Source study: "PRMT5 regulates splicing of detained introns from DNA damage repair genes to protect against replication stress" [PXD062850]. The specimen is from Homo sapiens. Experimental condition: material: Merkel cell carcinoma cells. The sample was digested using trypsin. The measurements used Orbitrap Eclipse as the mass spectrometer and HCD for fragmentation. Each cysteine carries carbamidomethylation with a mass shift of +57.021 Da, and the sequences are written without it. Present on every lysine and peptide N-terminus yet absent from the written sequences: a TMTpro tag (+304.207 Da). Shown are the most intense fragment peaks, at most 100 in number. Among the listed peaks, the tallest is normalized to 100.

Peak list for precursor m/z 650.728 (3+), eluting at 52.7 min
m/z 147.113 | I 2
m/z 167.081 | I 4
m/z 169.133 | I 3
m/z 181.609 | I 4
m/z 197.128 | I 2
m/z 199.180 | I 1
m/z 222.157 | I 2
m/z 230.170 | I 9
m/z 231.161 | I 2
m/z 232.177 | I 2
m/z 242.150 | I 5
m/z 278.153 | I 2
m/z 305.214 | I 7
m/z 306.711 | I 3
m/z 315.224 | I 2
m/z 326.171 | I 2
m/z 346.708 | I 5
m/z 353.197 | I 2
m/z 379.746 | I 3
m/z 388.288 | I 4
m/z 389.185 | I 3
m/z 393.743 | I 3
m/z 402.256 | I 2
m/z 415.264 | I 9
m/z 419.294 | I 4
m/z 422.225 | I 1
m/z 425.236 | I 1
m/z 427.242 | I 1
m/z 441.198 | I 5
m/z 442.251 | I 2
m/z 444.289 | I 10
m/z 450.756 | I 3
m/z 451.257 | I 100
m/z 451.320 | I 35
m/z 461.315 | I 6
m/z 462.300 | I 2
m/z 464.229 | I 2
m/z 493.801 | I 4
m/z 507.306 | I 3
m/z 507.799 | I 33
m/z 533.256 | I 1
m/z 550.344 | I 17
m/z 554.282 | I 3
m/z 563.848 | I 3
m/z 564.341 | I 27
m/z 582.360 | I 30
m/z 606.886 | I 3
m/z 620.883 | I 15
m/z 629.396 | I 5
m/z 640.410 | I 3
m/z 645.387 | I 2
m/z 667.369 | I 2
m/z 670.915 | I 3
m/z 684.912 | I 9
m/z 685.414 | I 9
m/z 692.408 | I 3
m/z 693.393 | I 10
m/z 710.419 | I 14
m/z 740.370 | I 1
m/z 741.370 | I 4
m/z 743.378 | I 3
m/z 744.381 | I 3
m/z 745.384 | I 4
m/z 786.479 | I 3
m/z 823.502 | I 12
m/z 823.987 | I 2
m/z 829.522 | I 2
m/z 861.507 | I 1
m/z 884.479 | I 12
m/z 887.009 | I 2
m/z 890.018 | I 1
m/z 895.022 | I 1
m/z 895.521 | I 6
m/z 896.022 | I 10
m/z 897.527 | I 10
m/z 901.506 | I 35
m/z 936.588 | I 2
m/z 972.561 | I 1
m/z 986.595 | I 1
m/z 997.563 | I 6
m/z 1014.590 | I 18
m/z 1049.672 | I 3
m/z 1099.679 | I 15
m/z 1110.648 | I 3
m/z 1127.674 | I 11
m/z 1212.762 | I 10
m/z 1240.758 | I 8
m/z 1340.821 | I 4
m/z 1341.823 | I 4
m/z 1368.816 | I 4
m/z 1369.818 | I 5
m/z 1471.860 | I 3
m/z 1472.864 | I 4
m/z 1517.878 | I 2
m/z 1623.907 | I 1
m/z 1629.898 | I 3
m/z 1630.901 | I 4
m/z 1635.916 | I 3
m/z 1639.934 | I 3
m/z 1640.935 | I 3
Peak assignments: y1 451.320; y2 582.360; y3 710.419; y4 823.502; y5 936.588; y6 1049.672; b1 461.315; b1++ 231.161; b4 786.479; b4++ 393.743; b5 901.506; b5++ 451.257; b6 1014.590; b6++ 507.799; b7 1127.674; b7++ 564.341; b8 1240.758; b8++ 620.883; b9 1368.816; b9++ 684.912; y3-H2O 692.408; y3-NH3 693.393; y10-H2O 1471.860; b3-NH3 640.410; b5-NH3 884.479; b5-H2O++ 442.251; b6-NH3 997.563; b7-NH3 1110.648; a6 986.595; a7 1099.679; a8 1212.762; a9 1340.821; internal PV-CO 169.133; internal PV 197.128; internal LQ 242.150; internal PVE 326.171; internal PVED 441.198; internal PVEDL 554.282; internal PVEDLI 667.369; cleaved tag 305.214; b9++ iso1 685.414; a9 iso1 1341.823; b9 iso1 1369.818; y10-H2O iso1 1472.864
Assignment: RPVEDLILQMK 99%
PTMs: only the fixed ones
Formula: C75[13C]14H154N18[15N]4O23S
Intensity explained: 71%
Cleavages seen: 8 of 10
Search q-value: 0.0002
Protein: Probable ATP-dependent RNA helicase DHX37 (DHX37, Q8IY37)
Residues: 703-713
Observed mass: 1949.162 Da